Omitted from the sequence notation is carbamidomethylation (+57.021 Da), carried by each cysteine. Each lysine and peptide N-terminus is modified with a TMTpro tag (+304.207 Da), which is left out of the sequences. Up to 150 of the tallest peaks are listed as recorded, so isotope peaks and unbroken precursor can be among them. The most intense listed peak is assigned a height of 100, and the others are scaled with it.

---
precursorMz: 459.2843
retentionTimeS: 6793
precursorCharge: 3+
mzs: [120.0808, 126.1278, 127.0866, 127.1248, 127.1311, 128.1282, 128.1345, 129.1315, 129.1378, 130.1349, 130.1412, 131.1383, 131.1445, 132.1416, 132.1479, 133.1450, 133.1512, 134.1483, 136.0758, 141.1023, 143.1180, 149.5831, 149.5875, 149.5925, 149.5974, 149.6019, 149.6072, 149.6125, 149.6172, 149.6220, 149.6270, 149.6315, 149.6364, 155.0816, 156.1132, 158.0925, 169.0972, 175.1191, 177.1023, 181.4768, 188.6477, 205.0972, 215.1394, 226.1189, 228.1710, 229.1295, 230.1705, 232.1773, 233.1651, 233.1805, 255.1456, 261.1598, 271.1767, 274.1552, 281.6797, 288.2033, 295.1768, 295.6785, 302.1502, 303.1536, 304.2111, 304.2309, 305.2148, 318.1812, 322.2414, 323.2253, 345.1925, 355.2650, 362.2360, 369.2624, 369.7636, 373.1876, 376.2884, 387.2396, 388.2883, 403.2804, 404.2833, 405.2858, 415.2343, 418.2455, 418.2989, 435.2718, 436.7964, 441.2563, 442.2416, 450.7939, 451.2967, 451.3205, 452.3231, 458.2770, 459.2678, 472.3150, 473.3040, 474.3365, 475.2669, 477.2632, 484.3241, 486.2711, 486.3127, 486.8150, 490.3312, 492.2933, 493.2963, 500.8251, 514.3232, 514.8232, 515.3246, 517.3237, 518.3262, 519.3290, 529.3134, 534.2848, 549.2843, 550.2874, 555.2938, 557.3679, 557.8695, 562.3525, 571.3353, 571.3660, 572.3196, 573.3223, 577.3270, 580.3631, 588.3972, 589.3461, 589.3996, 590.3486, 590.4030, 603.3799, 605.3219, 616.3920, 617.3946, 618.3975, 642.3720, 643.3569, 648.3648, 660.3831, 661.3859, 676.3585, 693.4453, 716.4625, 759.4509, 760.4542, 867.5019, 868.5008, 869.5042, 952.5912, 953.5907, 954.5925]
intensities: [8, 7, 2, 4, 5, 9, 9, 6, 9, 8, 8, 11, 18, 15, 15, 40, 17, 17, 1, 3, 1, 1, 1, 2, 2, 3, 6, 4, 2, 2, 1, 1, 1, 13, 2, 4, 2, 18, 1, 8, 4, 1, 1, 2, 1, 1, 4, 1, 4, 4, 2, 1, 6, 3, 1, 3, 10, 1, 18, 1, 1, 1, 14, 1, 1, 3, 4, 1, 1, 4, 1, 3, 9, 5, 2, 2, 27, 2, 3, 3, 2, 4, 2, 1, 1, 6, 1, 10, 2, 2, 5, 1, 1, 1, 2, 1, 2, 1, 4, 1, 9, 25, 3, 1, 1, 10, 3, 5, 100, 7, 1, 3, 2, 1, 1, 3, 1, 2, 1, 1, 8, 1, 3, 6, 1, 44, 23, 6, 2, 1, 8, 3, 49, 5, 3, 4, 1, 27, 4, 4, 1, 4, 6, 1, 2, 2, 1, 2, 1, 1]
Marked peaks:
- y1, 175.1191
- y2, 288.2033
- y3, 435.2718
- y4, 492.2933
- y5, 589.3461
- y5 2+, 295.1768
- y6, 660.3831
- y7, 759.4509
- b1, 404.2833
- b2, 518.3262
- b3, 617.3946
- b4, 716.4625
- y1-NH3, 158.0925
- y2-NH3, 271.1767
- y3-NH3, 418.2455
- y4-NH3, 475.2669
- y5-NH3, 572.3196
- y6-NH3, 643.3569
- a1, 376.2884
- a2, 490.3312
- a3, 589.3996
- PG-CO internal, 127.0866
- AP-CO internal, 141.1023
- PG internal, 155.0816
- AP internal, 169.0972
- GF-CO internal, 177.1023
- GF internal, 205.0972
- APG internal, 226.1189
- FI-CO internal, 233.1651
- FI internal, 261.1598
- PGF internal, 302.1502
- GFI internal, 318.1812
- APGF internal, 373.1876
- PGFI internal, 415.2343
- imm F, 120.0808
- tag ion, 305.2148
- reporter ion, 126.1278
- reporter ion, 127.1248
- reporter ion, 127.1311
- reporter ion, 128.1282
- reporter ion, 128.1345
- reporter ion, 129.1315
- reporter ion, 129.1378
- reporter ion, 130.1349
- reporter ion, 130.1412
- reporter ion, 131.1383
- reporter ion, 131.1445
- reporter ion, 132.1416
- reporter ion, 132.1479
- reporter ion, 133.1450
- reporter ion, 133.1512
- reporter ion, 134.1483
- y5 2+ isotope, 295.6785
- PGF internal isotope, 303.1536
- b1 isotope, 405.2858
- y4 isotope, 493.2963
- b2 isotope, 519.3290
- y5-NH3 isotope, 573.3223
- y5 isotope, 590.3486
- a3 isotope, 590.4030
- b3 isotope, 618.3975
- y6 isotope, 661.3859
- y7 isotope, 760.4542
Candidate sequences:
#1 VNVVAPGFIR (prob. 99%)
Formula: C58[13C]7H107N15[15N]2O15 | Calculated mass: 1374.8308 Da | Mass error: +0.2 ppm | Backbone bonds with an ion: 9 of 9 | From protein: 3-oxoacyl-[acyl-carrier-protein] reductase (Cbr4, Q91VT4) | Location: 172-181 | Organism: Mus musculus | Precursor neutral mass: 1374.831 Da

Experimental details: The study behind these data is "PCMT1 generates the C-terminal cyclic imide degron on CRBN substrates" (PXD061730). Species in the dataset: Homo sapiens and Mus musculus. The study tests whether the enzyme PCMT1 forms the C-terminal cyclic imide degron recognised by cereblon (CRBN), and how PCMT1 and CRBN regulate substrates such as GLUL and PPA1. The deposited runs are high-pH fractions of one TMT-multiplexed proteome of hippocampus from wild-type and Crbn knockout mice, with 4 mice per genotype. Conditions of this sample: run type: fraction series; material: hippocampus; tmt channels: wild type and Crbn knockout mice (4 each); fraction: 7. The digesting enzyme was trypsin. These are HCD spectra acquired on Orbitrap Eclipse.